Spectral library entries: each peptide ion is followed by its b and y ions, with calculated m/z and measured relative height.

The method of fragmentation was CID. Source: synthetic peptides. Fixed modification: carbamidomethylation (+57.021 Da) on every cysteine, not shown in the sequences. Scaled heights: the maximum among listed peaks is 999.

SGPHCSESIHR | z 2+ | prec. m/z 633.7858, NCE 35
Peak: 242.1135 / 10 [b3]
Peak: 312.1779 / 140 [y2]
Peak: 313.6212 / 10 [b6 2+]
Peak: 378.1425 / 10 [b7 2+]
Peak: 379.1725 / 180 [b4]
Peak: 425.2619 / 50 [y3]
Peak: 512.2939 / 280 [y4]
Peak: 513.2327 / 220 [y8 2+]
Peak: 539.2031 / 210 [b5]
Peak: 546.7300 / 20 [b10 2+]
Peak: 561.7591 / 999 [y9 2+]
Peak: 590.2698 / 190 [y10 2+]
Peak: 626.2351 / 50 [b6]
Peak: 641.3365 / 110 [y5]
Peak: 728.3686 / 549 [y6]
Peak: 755.2777 / 160 [b7]
Peak: 842.3098 / 40 [b8]
Peak: 888.3992 / 839 [y7]
Peak: 955.3938 / 130 [b9]
Peak: 1025.4581 / 350 [y8]
Peak: 1092.4528 / 220 [b10]

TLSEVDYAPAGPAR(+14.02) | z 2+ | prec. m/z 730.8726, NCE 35
Peak: 302.1711 / 20 [b3]
Peak: 357.2245 / 20 [y3]
Peak: 414.2459 / 60 [y4]
Peak: 431.2137 / 60 [b4]
Peak: 466.2352 / 10 [y9 2+]
Peak: 485.2831 / 30 [y5]
Peak: 515.7695 / 20 [y10 2+]
Peak: 530.2820 / 70 [b5]
Peak: 580.2908 / 60 [y11 2+]
Peak: 582.3358 / 999 [y6]
Peak: 623.8068 / 120 [y12 2+]
Peak: 645.3090 / 110 [b6]
Peak: 653.3729 / 440 [y7]
Peak: 680.3488 / 10 [y13 2+]
Peak: 808.3723 / 300 [b7]
Peak: 816.4363 / 170 [y8]
Peak: 879.4094 / 370 [b8]
Peak: 931.4632 / 360 [y9]
Peak: 976.4622 / 10 [b9]
Peak: 1030.5316 / 110 [y10]
Peak: 1047.4993 / 40 [b10]
Peak: 1104.5208 / 20 [b11]
Peak: 1159.5742 / 20 [y11]
Peak: 1246.6062 / 50 [y12]
Peak: 1272.6107 / 20 [b13]

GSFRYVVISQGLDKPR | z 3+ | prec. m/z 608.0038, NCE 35
Peak: 175.1190 / 51 [y1]
Peak: 200.6370 / 77 [y3 2+]
Peak: 272.1717 / 230 [y2]
Peak: 314.6925 / 51 [y5 2+]
Peak: 343.2032 / 179 [y6 2+]
Peak: 355.6847 / 77 [b6 2+]
Peak: 400.2667 / 589 [y3]
Peak: 405.2189 / 102 [b7 2+]
Peak: 407.2325 / 51 [y7 2+]
Peak: 448.2303 / 205 [b4]
Peak: 450.7485 / 435 [y8 2+]
Peak: 461.7609 / 77 [b8 2+]
Peak: 505.2769 / 128 [b9 2+]
Peak: 507.2906 / 256 [y9 2+]
Peak: 515.2936 / 512 [y4]
Peak: 556.8248 / 102 [y10 2+]
Peak: 569.3062 / 77 [b10 2+]
Peak: 597.8170 / 128 [b11 2+]
Peak: 628.3777 / 230 [y5]
Peak: 654.3589 / 77 [b12 2+]
Peak: 685.3992 / 999 [y6]
Peak: 687.8906 / 102 [y12 2+]
Peak: 710.3621 / 410 [b6]
Peak: 711.8724 / 205 [b13 2+]
Peak: 765.9412 / 26 [y13 2+]
Peak: 775.9199 / 77 [b14 2+]
Peak: 809.4304 / 973 [b7]
Peak: 813.4577 / 307 [y7]
Peak: 824.4463 / 128 [b15 2+]
Peak: 882.9914 / 77 [y15 2+]
Peak: 900.4897 / 563 [y8]
Peak: 922.5145 / 640 [b8]
Peak: 1009.5466 / 154 [b9]
Peak: 1013.5738 / 102 [y9]
Peak: 1137.6051 / 51 [b10]
Peak: 1194.6266 / 51 [b11]
Peak: 1422.7375 / 77 [b13]

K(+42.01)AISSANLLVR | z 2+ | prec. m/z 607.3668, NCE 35
Peak: 175.1190 / 60 [y1]
Peak: 242.1499 / 330 [b2]
Peak: 274.1874 / 90 [y2]
Peak: 300.6712 / 50 [b6 2+]
Peak: 343.2214 / 10 [y6 2+]
Peak: 355.2340 / 569 [b3]
Peak: 357.6927 / 30 [b7 2+]
Peak: 386.7374 / 10 [y7 2+]
Peak: 387.2714 / 170 [y3]
Peak: 414.2347 / 40 [b8 2+]
Peak: 430.2534 / 20 [y8 2+]
Peak: 442.2660 / 250 [b4]
Peak: 486.7955 / 110 [y9 2+]
Peak: 500.3555 / 170 [y4]
Peak: 520.3110 / 20 [b10 2+]
Peak: 522.3140 / 519 [y10 2+]
Peak: 529.2980 / 90 [b5]
Peak: 600.3351 / 60 [b6]
Peak: 614.3984 / 150 [y5]
Peak: 685.4355 / 300 [y6]
Peak: 714.3781 / 30 [b7]
Peak: 772.4676 / 699 [y7]
Peak: 827.4622 / 100 [b8]
Peak: 859.4996 / 999 [y8]
Peak: 940.5462 / 80 [b9]
Peak: 972.5837 / 769 [y9]
Peak: 1039.6146 / 220 [b10]
Peak: 1043.6207 / 70 [y10]

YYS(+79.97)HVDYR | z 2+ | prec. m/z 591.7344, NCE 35
Peak: 327.1339 / 20 [b2]
Peak: 338.1823 / 999 [y2]
Peak: 365.6335 / 10 [b5 2+]
Peak: 428.6711 / 40 [y6 2+]
Peak: 453.2092 / 60 [y3]
Peak: 494.1323 / 30 [b3]
Peak: 510.2028 / 20 [y7 2+]
Peak: 552.2776 / 50 [y4]
Peak: 689.3365 / 40 [y5]
Peak: 730.2596 / 20 [b5]
Peak: 845.2866 / 450 [b6]
Peak: 856.3349 / 40 [y6]

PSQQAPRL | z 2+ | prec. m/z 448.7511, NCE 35
Peak: 185.0921 / 256 [b2]
Peak: 288.2030 / 70 [y2]
Peak: 313.1506 / 163 [b3]
Peak: 356.7086 / 279 [y6 2+]
Peak: 383.2037 / 325 [b7 2+]
Peak: 385.2558 / 813 [y3]
Peak: 400.2247 / 139 [y7 2+]
Peak: 441.2092 / 256 [b4]
Peak: 456.2929 / 767 [y4]
Peak: 512.2463 / 186 [b5]
Peak: 584.3515 / 999 [y5]
Peak: 609.2991 / 70 [b6]
Peak: 712.4100 / 743 [y6]
Peak: 799.4421 / 604 [y7]

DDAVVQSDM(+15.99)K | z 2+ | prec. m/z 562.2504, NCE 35
Peak: 231.0612 / 60 [b2]
Peak: 294.1482 / 40 [y2]
Peak: 302.0983 / 370 [b3]
Peak: 362.1707 / 10 [y6 2+]
Peak: 401.1667 / 430 [b4]
Peak: 409.1751 / 60 [y3]
Peak: 411.7049 / 20 [y7 2+]
Peak: 447.2235 / 80 [y8 2+]
Peak: 496.2072 / 240 [y4]
Peak: 500.2351 / 270 [b5]
Peak: 504.7370 / 50 [y9 2+]
Peak: 624.2657 / 410 [y5]
Peak: 628.2937 / 90 [b6]
Peak: 715.3257 / 50 [b7]
Peak: 723.3342 / 999 [y6]
Peak: 822.4026 / 160 [y7]
Peak: 830.3527 / 30 [b8]
Peak: 893.4397 / 70 [y8]
Peak: 977.3881 / 40 [b9]

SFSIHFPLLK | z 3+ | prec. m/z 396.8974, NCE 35
Peak: 235.1077 / 90 [b2]
Peak: 235.6705 / 10 [y4 2+]
Peak: 309.2047 / 10 [y5 2+]
Peak: 377.7342 / 80 [y6 2+]
Peak: 434.2762 / 20 [y7 2+]
Peak: 470.3337 / 40 [y4]
Peak: 477.7922 / 999 [y8 2+]
Peak: 551.3264 / 70 [y9 2+]
Peak: 617.4021 / 20 [y5]